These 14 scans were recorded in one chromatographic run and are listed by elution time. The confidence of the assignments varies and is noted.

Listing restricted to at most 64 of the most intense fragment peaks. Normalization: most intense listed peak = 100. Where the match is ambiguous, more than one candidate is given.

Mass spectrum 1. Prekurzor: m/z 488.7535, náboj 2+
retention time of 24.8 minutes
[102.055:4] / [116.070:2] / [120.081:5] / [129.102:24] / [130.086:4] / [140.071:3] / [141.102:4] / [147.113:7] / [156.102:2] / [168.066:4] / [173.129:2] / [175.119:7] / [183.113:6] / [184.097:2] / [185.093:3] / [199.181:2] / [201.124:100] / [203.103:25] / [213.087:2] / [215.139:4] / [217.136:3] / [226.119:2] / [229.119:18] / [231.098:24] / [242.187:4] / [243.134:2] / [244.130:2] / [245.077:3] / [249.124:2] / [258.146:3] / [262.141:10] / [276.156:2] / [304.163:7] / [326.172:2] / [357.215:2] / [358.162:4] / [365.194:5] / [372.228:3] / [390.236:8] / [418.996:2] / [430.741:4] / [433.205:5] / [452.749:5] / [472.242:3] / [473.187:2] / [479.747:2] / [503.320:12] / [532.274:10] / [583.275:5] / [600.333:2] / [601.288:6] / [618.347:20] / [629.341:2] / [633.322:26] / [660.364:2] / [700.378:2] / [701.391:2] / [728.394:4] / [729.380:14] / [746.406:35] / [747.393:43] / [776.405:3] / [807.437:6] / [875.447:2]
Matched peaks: imm. E (102.055); y1-H2O (129.102); y1-NH3 (130.086); y1 (147.113); a2 (201.124); int LE-CO (215.139); b2 (229.119); int LK (242.187); int LE (243.134); y2-H2O (244.130); int ED (245.077); y2 (262.141); int DLK (357.215); b3 (358.162); y6-H2O 2+ (365.194); y3-H2O (372.228); y3 (390.236); y7 2+ (430.741); int DLKD (472.242); b4 (473.187); y4 (503.320); y5-H2O (600.333); y5 (618.347); y6-H2O (729.380); y6 (747.393)
Sequence: DLEDLKDK via the M+1 peak (confidence 99%)
Explained intensity: 57% | Bond coverage: 7 of 7 | Measured neutral mass: 975.492 Da (M+1 peak) | Order taken from the database: none

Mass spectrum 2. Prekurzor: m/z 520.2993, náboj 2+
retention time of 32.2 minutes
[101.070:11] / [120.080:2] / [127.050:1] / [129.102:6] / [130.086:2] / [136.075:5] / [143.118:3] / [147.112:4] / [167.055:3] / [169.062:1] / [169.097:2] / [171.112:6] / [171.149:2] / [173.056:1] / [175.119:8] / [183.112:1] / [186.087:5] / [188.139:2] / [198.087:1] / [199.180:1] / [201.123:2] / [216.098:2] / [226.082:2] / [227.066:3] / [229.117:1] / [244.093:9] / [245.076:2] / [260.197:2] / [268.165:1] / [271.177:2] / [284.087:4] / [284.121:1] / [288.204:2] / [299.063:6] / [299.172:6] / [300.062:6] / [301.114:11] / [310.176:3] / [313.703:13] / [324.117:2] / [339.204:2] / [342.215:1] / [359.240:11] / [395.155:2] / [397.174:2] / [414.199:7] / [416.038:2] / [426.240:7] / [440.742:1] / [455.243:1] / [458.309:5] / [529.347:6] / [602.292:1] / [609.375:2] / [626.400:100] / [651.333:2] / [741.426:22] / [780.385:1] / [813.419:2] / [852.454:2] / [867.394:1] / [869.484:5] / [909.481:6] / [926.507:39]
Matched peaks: a2 (143.118); int PA (169.097); b2 (171.112); y1 (175.119); int EN-CO (216.098); int EN-H2O (226.082); int EN (244.093); int PAV (268.165); y2-NH3 (271.177); y2 (288.204); int GEN (301.114); y6 2+ (313.703); int PAVA (339.204); y3-NH3 (342.215); y3 (359.240); b4-NH3 (397.174); b4 (414.199); y8-H2O 2+ (426.240); y9-NH3 2+ (455.243); y4 (458.309); y5 (529.347); y6-NH3 (609.375); y6 (626.400); y8-NH3 (852.454); y8 (869.484); y9-NH3 (909.481); y9 (926.507)
Sequence: IGENPAVALR (confidence 99%)
Explained intensity: 68% | Bond coverage: 8 of 9 | Measured neutral mass: 1038.584 Da | Order taken from the database: E3-N4

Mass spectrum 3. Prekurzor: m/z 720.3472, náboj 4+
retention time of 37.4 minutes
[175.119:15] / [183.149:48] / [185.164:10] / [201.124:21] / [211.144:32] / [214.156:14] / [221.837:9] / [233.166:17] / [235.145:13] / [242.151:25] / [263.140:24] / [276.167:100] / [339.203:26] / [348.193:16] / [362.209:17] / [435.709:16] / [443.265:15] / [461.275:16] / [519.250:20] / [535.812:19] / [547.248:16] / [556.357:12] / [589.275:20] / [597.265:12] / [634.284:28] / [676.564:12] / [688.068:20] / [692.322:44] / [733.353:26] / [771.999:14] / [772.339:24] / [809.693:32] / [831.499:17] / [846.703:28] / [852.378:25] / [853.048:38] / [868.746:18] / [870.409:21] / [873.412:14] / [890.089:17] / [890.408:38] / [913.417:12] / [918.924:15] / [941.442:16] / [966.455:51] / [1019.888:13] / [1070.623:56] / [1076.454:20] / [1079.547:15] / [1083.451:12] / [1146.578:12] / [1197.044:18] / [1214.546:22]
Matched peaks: y1 (175.119); a2 (183.149); b2 (211.144); y2 (276.167); int PLQ (339.203); y7 2+ (435.709); y4 (519.250); y5 (634.284); y6 (733.353); y20 3+ (771.999); y20 3+ isotope (772.339); y21 3+ (809.693); y22 3+ (852.378); y7 (870.409); y23 3+ (890.089); y8 (941.442)
Sequence: LPLQIEDASRPETDDEQAHVN(deam)QDTR (confidence 90%)
Explained intensity: 38% | Bond coverage: 11 of 24 | Measured neutral mass: 2877.360 Da | Order taken from the database: L1-P2, E6-Q17, Q22-D23

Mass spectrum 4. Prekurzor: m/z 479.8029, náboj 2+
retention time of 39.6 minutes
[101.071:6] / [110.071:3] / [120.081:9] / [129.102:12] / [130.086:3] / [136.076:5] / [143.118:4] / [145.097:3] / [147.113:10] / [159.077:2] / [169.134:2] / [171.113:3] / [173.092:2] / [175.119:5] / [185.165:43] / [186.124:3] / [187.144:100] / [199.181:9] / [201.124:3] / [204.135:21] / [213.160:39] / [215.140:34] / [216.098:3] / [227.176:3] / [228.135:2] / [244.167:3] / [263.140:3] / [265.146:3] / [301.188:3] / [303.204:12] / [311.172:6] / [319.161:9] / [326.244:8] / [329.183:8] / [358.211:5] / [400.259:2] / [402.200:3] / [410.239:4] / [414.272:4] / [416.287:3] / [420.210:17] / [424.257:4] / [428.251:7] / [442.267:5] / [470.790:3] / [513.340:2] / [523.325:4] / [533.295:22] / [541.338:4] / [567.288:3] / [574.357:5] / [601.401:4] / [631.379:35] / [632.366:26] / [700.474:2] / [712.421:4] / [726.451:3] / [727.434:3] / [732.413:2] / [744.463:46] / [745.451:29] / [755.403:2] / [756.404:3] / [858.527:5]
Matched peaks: y1-H2O (129.102); y1-NH3 (130.086); y1 (147.113); a2 (185.165); y2-H2O (186.124); y2 (204.135); b2 (213.160); y3 (319.161); b3 (326.244); y4-H2O (402.200); y4 (420.210); parent-NH3 2+ (470.790); y5 (533.295); y6 (632.366); y7-H2O (727.434); y7 (745.451); y8 (858.527)
Sequence: VLIVLTDGK via the M+1 peak (confidence 25%); or VLIVITDGK via the M+1 peak (confidence 25%); or VLLVLTDGK via the M+1 peak (confidence 25%); or VLLVITDGK via the M+1 peak (confidence 25%)
The I/L forms fit the peaks equally well.
Measured neutral mass: 957.591 Da (M+1 peak)

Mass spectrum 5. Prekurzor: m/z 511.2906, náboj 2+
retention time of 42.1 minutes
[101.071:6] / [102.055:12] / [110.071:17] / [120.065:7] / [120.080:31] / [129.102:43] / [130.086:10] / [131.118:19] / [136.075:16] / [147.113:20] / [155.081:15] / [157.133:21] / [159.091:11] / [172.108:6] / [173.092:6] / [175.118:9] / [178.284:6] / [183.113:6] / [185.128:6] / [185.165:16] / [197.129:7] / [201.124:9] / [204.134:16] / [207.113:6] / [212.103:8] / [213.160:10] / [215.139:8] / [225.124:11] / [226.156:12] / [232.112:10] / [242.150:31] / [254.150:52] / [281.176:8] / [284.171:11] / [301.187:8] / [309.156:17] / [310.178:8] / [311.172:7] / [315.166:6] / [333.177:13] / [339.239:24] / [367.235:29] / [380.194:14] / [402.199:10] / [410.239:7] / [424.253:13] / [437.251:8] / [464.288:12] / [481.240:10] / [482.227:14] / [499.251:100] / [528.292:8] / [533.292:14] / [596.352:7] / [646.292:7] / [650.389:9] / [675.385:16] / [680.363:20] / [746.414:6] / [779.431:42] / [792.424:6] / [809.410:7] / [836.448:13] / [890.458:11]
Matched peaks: imm. Q (101.071); imm. E (102.055); imm. F (120.080); y1-H2O (129.102); y1-NH3 (130.086); y1 (147.113); y2 (204.134); b2-NH3 (225.124); b2 (242.150); y3-H2O (315.166); y3 (333.177); y5 (533.292); y6 (680.363); y7 (779.431); y8-NH3 (890.458)
Sequence: LQVFSLEGK via the M+1 peak (confidence 98%)
Explained intensity: 30% | Bond coverage: 6 of 8 | Measured neutral mass: 1020.567 Da (M+1 peak) | Order taken from the database: L1-Q2, S5-L6

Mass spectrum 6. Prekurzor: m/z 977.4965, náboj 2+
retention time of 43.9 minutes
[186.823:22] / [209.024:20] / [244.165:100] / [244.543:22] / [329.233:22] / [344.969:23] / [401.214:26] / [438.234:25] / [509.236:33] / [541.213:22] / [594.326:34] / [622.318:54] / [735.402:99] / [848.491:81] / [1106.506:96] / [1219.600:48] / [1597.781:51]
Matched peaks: y2 (244.165); y6 (622.318); y7 (735.402); y8 (848.491); b9 (1106.506); b10 (1219.600)
Sequence: YAMHRLNYGIIAYGSKP (confidence 60%)
Measured neutral mass: 1952.978 Da

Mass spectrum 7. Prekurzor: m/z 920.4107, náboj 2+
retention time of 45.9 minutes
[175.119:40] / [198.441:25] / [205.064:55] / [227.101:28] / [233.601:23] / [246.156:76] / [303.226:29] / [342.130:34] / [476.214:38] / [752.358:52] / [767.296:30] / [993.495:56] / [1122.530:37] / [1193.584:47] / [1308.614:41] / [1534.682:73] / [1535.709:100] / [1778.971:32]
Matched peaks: y1 (175.119); b2 (205.064); int PE (227.101); y2 (246.156); int PED (342.130); y4 (476.214); y6 (752.358); y8 (993.495); y9 (1122.530); y10 (1193.584); y11 (1308.614); y13 (1534.682)
Sequence: GM(ox)TPEDAELQYLDN(deam)AR (confidence 99%)
Explained intensity: 71% | Bond coverage: 10 of 15 | Measured neutral mass: 1838.807 Da | Order taken from the database: G1-M2, P4-E5, L9-Q10, Y11-L12, D13-N14

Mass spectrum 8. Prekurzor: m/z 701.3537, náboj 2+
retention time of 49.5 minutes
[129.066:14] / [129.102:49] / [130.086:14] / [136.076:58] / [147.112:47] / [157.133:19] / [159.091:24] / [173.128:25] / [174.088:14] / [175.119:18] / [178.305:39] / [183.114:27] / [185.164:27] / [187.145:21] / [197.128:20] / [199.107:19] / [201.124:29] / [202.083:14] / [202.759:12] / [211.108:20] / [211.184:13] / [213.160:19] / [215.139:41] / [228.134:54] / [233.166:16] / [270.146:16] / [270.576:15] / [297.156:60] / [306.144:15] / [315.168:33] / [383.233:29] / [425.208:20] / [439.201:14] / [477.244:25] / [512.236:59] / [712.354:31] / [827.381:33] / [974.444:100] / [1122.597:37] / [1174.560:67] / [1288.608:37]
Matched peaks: y1-H2O (129.102); y1-NH3 (130.086); imm. Y (136.076); y1 (147.112); int SL-CO (173.128); int NS-CO (174.088); int SL-H2O (183.114); int SL (201.124); int NS (202.083); b2-NH3 (211.108); b2 (228.134); b3-H2O (297.156); b3 (315.168); y3 (425.208); y4 (512.236); y6 (712.354); y7 (827.381); y8 (974.444); y10 (1174.560); y11 (1288.608)
Sequence: INSLFDSISYDK (confidence 99%)
Explained intensity: 64% | Bond coverage: 9 of 11 | Measured neutral mass: 1400.693 Da | Order taken from the database: S7-I8, Y10-D11

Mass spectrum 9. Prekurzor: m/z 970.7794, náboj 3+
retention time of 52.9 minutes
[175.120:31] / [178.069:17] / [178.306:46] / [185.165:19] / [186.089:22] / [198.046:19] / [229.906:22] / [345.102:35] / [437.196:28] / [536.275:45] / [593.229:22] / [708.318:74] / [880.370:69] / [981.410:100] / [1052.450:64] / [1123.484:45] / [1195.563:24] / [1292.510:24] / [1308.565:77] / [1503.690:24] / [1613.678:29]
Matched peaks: y1 (175.120); int GAG (186.089); int DND (345.102); y3 (437.196); y4 (536.275); y6 (708.318); y8 (880.370); y9 (981.410); y10 (1052.450); y11 (1123.484); y14 (1308.565)
Sequence: VGDSPIAGAGAYVDNDVGGAAATGDGDVMMR via the M+1 peak (confidence 90%)
Explained intensity: 71% | Bond coverage: 9 of 30 | Measured neutral mass: 2909.316 Da (M+1 peak) | Order taken from the database: V1-V17, G18-A20, G24-D25, G26-D27

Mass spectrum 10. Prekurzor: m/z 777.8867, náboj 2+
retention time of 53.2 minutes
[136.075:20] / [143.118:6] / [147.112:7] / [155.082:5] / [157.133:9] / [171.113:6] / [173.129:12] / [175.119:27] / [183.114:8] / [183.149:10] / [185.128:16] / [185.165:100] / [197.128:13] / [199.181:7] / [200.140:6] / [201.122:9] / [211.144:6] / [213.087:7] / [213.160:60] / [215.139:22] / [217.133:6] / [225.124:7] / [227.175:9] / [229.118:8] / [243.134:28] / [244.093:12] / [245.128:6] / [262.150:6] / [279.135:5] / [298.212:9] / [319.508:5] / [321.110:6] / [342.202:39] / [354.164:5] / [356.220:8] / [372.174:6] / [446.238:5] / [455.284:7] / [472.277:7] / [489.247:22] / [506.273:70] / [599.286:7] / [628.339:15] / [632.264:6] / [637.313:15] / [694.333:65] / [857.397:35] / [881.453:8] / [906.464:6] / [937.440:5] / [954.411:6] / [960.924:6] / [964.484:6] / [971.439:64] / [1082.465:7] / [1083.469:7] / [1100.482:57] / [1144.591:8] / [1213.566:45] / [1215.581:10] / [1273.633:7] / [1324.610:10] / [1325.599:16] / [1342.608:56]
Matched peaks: imm. Y (136.075); y1 (175.119); a2 (185.165); b2 (213.160); int IE-CO (215.139); int PF-CO (217.133); int IE-H2O (225.124); int IE (243.134); int EN (244.093); int PF (245.128); y2 (262.150); b3 (342.202); int ELE-H2O (354.164); int IEL (356.220); int ELE (372.174); b4 (455.284); y4-NH3 (489.247); y4 (506.273); y5 (637.313); y6 (694.333); y7 (857.397); y8-NH3 (954.411); y8 (971.439); y9-H2O (1082.465); y9-H2O isotope (1083.469); y9 (1100.482); y10 (1213.566); y11 (1342.608)
Sequence: VIELENYGMPFSR (confidence 99%)
Explained intensity: 74% | Bond coverage: 10 of 12 | Measured neutral mass: 1553.759 Da | Order taken from the database: V1-I2, P10-F11

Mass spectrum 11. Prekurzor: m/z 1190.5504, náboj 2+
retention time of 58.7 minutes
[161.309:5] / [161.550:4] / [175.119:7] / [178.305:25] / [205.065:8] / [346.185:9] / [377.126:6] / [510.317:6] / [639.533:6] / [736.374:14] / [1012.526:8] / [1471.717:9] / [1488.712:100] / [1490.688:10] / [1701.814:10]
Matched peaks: y1 (175.119); int M(ox)G (205.065); y3 (346.185); y6 (736.374); y8 (1012.526); y12 (1488.712); y14 (1701.814)
Sequence: FYM(ox)GYNVPSYEYLYNLGNR via the M+1 peak (confidence 90%)
Explained intensity: 69% | Bond coverage: 6 of 18 | Measured neutral mass: 2379.086 Da (M+1 peak) | Order taken from the database: F1-Y5, N6-V7, P8-E11, Y12-L13, Y14-L16, G17-N18

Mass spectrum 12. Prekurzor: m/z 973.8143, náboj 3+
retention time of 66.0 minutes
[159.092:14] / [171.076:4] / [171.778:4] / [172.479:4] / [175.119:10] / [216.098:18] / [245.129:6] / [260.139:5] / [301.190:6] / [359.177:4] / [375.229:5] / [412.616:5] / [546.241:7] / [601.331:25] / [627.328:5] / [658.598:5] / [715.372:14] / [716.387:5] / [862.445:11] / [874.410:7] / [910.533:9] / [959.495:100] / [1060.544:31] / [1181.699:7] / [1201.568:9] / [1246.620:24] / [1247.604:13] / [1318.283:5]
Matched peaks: imm. W (159.092); y1 (175.119); b3 (216.098); int PF (245.129); y5 (601.331); y6 (715.372); y7 (862.445); b9 (874.410); y8 (959.495); y9 (1060.544); b12 (1201.568); y10 (1246.620)
Sequence: SGAISTN(deam)ELQQALSNGTWTPFNPETVR (confidence 75%); or SGAISTNELQQALSN(deam)GTWTPFNPETVR (confidence 5%)
Measured neutral mass: 2918.421 Da

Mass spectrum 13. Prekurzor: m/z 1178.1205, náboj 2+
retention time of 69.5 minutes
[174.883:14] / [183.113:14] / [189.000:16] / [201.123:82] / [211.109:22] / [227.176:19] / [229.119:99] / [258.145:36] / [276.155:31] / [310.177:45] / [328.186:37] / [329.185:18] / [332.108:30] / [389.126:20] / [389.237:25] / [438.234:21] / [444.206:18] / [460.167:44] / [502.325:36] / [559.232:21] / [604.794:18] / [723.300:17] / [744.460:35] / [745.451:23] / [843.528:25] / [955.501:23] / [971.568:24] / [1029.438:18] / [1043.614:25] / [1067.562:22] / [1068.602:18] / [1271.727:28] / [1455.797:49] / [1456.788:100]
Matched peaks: a2 (201.123); b2-H2O (211.109); int LL (227.176); b2 (229.119); y2-H2O (258.145); y2 (276.155); b3-H2O (310.177); b3 (328.186); y3 (389.237); b5-H2O (438.234); y4 (502.325); y6 (744.460); y7 (843.528); y9 (1043.614); y11 (1271.727); y13 (1456.788)
Sequence: EVVAGSQDIGQDLAQ(deam)VELLIEK (confidence 65%); or EVVAGSQDIGQ(deam)DLAQVELLIEK (confidence 10%)
These differ only in where the modification sits.
Measured neutral mass: 2354.226 Da

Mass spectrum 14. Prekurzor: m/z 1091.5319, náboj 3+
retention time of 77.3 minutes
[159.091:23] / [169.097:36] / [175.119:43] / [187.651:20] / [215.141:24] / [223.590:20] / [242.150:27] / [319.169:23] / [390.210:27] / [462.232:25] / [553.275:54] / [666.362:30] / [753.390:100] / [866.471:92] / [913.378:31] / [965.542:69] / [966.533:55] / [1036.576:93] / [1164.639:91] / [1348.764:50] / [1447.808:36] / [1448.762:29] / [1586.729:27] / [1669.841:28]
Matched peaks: int PA (169.097); y1 (175.119); int QI (242.150); y3 (319.169); y4 (390.210); y5 (553.275); y6 (666.362); y7 (753.390); y8 (866.471); y9 (965.542); y10 (1036.576); y11 (1164.639); y13 (1348.764); y14 (1447.808)
Sequence: MTQIM(ox)FETFSMPAMYVAIQAVLSLYASGR (confidence 40%); or MTQIMFETFSM(ox)PAMYVAIQAVLSLYASGR (confidence 20%); or MTQIMFETFSMPAM(ox)YVAIQAVLSLYASGR (confidence 15%); or M(ox)TQIMFETFSMPAMYVAIQAVLSLYASGR (confidence 15%)
These differ only in where the modification sits.
Measured neutral mass: 3271.574 Da

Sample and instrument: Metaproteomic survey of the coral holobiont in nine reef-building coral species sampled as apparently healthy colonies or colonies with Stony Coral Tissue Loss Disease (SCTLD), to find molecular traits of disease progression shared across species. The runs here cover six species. Recorded for this sample: organism: Pseudodiploria strigosa; material: coral nubbin (tissue with skeleton). Digested with trypsin. Recorded on Orbitrap Fusion Lumos.